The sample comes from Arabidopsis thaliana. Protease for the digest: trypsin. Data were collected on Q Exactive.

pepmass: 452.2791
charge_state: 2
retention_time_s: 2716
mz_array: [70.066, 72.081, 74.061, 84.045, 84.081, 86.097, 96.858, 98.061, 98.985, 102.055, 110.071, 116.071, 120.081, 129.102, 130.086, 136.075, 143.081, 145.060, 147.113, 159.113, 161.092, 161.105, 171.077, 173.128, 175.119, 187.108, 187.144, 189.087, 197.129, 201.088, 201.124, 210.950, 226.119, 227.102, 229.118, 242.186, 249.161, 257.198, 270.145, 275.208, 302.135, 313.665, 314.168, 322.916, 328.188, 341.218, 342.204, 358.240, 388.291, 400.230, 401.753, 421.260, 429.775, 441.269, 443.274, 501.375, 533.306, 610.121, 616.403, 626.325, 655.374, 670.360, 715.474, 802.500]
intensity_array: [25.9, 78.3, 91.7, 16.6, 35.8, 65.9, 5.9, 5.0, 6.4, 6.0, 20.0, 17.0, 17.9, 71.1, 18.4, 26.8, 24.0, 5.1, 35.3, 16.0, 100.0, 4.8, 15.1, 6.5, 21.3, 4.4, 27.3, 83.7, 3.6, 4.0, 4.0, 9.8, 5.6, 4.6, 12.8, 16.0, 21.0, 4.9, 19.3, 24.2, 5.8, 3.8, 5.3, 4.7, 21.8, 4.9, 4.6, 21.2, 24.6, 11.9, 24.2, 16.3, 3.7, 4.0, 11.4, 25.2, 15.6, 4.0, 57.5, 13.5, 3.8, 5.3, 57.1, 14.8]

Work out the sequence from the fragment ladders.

The precursor, m/z 452.2791 with charge state 2+, has neutral mass 902.544 Da.

y ions: C-terminus first, starting mass water plus a proton (19.018):
y1 147.113: +128.095 = K
y2 275.208: +128.095 = K
y3 388.291: +113.083 = L/I
y4 501.375: +113.084 = L/I
y5 616.403: +115.028 = D
y6 715.474: +99.071 = V
y7 802.500: +87.026 = S
Step from the final y ion to the whole peptide (MH+): 101.05 = T

TSVDLLKK, calculated mass 902.544 Da, is the peptide that was matched. The mass differences alone cannot distinguish L from I.

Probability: 99%
Peak annotations: 147.113 is y1, 275.208 is y2, 388.291 is y3, 501.375 is y4, 616.403 is y5, 715.474 is y6, 358.240 is y6++, 802.500 is y7, 401.753 is y7++, 189.087 is b2, 129.102 is y1-H2O, 130.086 is y1-NH3, 257.198 is y2-H2O, 171.077 is b2-H2O, 270.145 is b3-H2O, 74.061 is a1, 161.092 is a2, 443.274 is precursor-H2O++, 159.113 is internal SV-CO, 187.108 is internal SV, 201.124 is internal DL-CO, 229.118 is internal DL, 242.186 is internal LK, 302.135 is internal SVD, 328.188 is internal VDL, 342.204 is internal DLL, 441.269 is internal VDLL, 72.081 is immonium V, 84.081 is immonium K-NH3, 86.097 is immonium L/I